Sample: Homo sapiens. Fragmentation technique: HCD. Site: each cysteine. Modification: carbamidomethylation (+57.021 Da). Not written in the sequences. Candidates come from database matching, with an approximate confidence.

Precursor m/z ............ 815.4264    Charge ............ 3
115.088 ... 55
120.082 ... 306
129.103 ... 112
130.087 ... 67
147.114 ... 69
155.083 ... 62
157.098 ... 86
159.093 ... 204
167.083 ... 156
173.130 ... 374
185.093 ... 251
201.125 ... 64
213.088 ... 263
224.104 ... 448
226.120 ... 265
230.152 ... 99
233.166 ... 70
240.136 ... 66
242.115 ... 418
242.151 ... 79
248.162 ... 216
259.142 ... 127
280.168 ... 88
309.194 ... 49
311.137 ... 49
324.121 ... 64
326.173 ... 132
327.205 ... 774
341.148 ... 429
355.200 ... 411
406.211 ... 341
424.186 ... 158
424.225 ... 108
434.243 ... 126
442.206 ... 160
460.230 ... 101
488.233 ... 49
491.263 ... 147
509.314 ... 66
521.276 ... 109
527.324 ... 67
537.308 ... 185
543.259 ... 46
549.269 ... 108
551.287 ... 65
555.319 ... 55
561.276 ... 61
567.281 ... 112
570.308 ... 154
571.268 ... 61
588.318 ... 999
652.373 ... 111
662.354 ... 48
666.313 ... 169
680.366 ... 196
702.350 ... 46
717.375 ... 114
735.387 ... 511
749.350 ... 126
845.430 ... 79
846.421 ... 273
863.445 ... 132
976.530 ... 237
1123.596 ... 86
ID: SIPSGIPDLPQDTFIQFPGWTK
Posterior probability: 99%
Elemental formula: C115H170N26O33 | Calculated mass: 2443.2424 Da | Precursor error: +6.1 ppm | Matched intensity: 75% | Bond coverage: 12 of 21 | Source protein: Beta-galactosidase (GLB1, P16278) | Residues: 557-578 | Species: Homo sapiens | Neutral mass: 2443.257 Da | Residues whose order the peaks leave open: S1-I2, P3-I6, D8-T13
Marked peaks:
115.088 ... 55 [unknown]
120.082 ... 306 [F immonium]
129.103 ... 112 [y1-H2O]
130.087 ... 67 [y1-NH3]
147.114 ... 69 [y1]
155.083 ... 62 [PG internal]
157.098 ... 86 [PS-CO internal]
159.093 ... 204 [W immonium]
167.083 ... 156 [PS-H2O internal]
173.130 ... 374 [a2]
185.093 ... 251 [PS internal]
201.125 ... 64 [b2]
213.088 ... 263 [PD internal]
224.104 ... 448 [PSG-H2O internal]
226.120 ... 265 [PQ internal]
230.152 ... 99 [y2-H2O]
233.166 ... 70 [unknown]
240.136 ... 66 [unknown]
242.115 ... 418 [PSG internal]
242.151 ... 79 [IQ internal]
248.162 ... 216 [y2]
259.142 ... 127 [unknown]
280.168 ... 88 [b3-H2O]
309.194 ... 49 [unknown]
311.137 ... 49 [unknown]
324.121 ... 64 [unknown]
326.173 ... 132 [IPD internal]
327.205 ... 774 [unknown]
341.148 ... 429 [PQD internal]
355.200 ... 411 [IPSG internal]
406.211 ... 341 [unknown]
424.186 ... 158 [unknown]
424.225 ... 108 [b5-H2O]
434.243 ... 126 [y3]
442.206 ... 160 [unknown]
460.230 ... 101 [unknown]
488.233 ... 49 [FPGW internal]
491.263 ... 147 [y4]
509.314 ... 66 [unknown]
521.276 ... 109 [unknown]
527.324 ... 67 [a6]
537.308 ... 185 [b6-H2O]
543.259 ... 46 [unknown]
549.269 ... 108 [unknown]
551.287 ... 65 [PDLPQ internal]
555.319 ... 55 [b6]
561.276 ... 61 [unknown]
567.281 ... 112 [PSGIPD internal]
570.308 ... 154 [y5-H2O]
571.268 ... 61 [unknown]
588.318 ... 999 [y5]
652.373 ... 111 [b7]
662.354 ... 48 [unknown]
666.313 ... 169 [PDLPQD internal]
680.366 ... 196 [unknown]
702.350 ... 46 [PQDTFI internal]
717.375 ... 114 [y6-H2O]
735.387 ... 511 [y6]
749.350 ... 126 [unknown]
845.430 ... 79 [y7-H2O]
846.421 ... 273 [y7-NH3]
863.445 ... 132 [y7]
976.530 ... 237 [y8]
1123.596 ... 86 [y9]